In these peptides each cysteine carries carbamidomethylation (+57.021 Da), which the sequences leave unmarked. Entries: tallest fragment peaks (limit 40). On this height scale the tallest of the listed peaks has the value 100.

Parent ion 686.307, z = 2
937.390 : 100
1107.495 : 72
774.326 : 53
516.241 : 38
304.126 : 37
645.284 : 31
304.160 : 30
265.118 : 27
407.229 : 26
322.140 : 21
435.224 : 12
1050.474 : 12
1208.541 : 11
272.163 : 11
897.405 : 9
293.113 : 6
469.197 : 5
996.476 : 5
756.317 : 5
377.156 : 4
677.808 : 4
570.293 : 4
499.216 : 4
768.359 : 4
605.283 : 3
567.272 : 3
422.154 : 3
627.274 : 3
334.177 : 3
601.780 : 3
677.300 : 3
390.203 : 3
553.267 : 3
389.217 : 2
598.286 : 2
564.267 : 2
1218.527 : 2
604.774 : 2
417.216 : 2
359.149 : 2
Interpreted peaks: 304.160 y2 | 516.241 y4 | 645.284 y5 | 774.326 y6 | 937.390 y7 | 469.197 y7²⁺ | 1050.474 y8 | 1107.495 y9 | 1208.541 y10 | 604.774 y10²⁺ | 265.118 b2 | 322.140 b3 | 435.224 b4 | 598.286 b5 | 499.216 y4-NH3 | 627.274 y5-H2O | 756.317 y6-H2O | 304.126 b3-H2O | 417.216 b4-H2O | 407.229 a4 | 570.293 a5 | 677.300 parent-H2O²⁺ | 272.163 internal TGL | 293.113 internal YE | 334.177 internal GLY | 422.154 internal YEE
Interpretation: YTGLYEEPDER
Assignment confidence: confident, 99%
Next best: nothing close
Modified residues: none; Matched intensity: 91%; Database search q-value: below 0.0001; Order not fixed by the main ion series: P8-D9, E10-R11

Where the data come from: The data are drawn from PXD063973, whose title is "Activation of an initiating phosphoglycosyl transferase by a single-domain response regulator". The sample material stems from Myxococcus xanthus DK 1622. Recorded for this sample: strain: DK1622 background; material: cells. Digestion: trypsin. Measured on Orbitrap Exploris 480 (HCD).